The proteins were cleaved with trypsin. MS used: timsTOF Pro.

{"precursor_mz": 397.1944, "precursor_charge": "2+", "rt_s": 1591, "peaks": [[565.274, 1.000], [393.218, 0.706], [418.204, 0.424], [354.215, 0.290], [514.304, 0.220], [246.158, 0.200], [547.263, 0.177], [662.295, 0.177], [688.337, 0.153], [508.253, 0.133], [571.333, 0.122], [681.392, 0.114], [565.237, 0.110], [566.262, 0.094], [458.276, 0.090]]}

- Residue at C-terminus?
  R, that is, arginine.

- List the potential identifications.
  1. DLGDFAR (confidence 0.99)

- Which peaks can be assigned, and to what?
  {"y2": 246.158, "y3": 393.218, "y4": 508.253, "y5-H2O": 547.263, "y5": 565.274}

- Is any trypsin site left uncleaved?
  No site was missed.